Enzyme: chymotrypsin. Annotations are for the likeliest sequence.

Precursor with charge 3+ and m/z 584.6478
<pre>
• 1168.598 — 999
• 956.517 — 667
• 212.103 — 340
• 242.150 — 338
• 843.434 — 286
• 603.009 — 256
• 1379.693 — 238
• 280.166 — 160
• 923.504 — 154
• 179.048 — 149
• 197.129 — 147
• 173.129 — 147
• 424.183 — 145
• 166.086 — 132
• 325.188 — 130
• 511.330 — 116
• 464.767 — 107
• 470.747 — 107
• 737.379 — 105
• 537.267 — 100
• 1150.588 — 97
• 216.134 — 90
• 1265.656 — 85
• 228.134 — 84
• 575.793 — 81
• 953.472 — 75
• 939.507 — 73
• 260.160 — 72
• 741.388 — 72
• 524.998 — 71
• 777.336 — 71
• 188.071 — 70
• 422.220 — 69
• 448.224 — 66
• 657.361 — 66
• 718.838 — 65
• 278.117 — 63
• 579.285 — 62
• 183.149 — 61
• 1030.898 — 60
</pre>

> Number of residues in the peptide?
Length: 15 residues.

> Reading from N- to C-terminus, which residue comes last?
L/I, that is, leucine or isoleucine.

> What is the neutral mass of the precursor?
Take the m/z, subtract 1.00728, multiply what remains by 3, and you get 1750.922 Da.

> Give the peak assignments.
212.103 internal PN, 216.134 b2, 228.134 internal NL, 242.150 y2-H2O, 260.160 y2, 325.188 internal PNL, 422.220 b7^2, 424.183 internal PDPN, 537.267 internal PDPNL, 575.793 b10-H2O^2, 843.434 b7, 956.517 b8, 1150.588 b10-H2O, 1168.598 b10, 1265.656 b11, 1379.693 b12

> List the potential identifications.
1. SKQRIDDLPDPNLQL (confidence 99%)

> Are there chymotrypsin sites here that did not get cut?
The chain stayed uncut after L13, which makes 1.

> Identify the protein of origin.
RNB domain-containing protein (CELE_W06E11.1, Q23206), residues 296 to 310.

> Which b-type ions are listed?
b2, b7, b8, b10, b11 and b12.